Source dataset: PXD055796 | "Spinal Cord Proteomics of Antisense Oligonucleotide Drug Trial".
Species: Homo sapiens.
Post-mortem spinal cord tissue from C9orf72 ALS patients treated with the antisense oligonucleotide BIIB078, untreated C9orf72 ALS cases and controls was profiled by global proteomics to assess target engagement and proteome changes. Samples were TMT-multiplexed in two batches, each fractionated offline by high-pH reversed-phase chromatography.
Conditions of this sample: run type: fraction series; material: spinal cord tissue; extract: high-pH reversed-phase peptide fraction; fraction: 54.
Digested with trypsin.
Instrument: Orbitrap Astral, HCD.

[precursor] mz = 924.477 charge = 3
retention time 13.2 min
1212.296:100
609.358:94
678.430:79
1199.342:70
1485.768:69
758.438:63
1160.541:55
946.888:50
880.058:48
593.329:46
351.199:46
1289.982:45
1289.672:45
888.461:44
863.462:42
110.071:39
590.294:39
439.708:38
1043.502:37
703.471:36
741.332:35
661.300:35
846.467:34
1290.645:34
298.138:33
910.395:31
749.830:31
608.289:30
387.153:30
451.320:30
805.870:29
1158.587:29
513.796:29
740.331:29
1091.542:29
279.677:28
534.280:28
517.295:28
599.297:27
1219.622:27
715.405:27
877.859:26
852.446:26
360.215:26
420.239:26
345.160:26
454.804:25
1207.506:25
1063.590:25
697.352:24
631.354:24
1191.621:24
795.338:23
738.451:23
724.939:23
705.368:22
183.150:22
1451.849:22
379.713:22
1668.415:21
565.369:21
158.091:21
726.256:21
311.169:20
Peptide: [+304.2071]-DPLEETPEAPVPTNMSTAADLLR
Estimated probability: 90%
PTMs: a TMTpro tag on the N-terminus
Chemical formula: C113[13C]7H196N28[15N]2O42S
Backbone bonds with an ion: 7 of 22
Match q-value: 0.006
From protein: Tensin-2 (TNS2, Q63HR2)
Protein positions: 1249-1271
Organism: Homo sapiens
Neutral mass: 2770.409 Da
Stretches of unproven order: L3-E5, T6-A9, P10-V11, P12-T13, N14-M15, S16-R23
Peak labels:
158.09 y1-NH3
420.24 b1
517.30 b2
846.47 y8
888.46 b5
1091.54 y10
1289.67 y12
1485.77 y14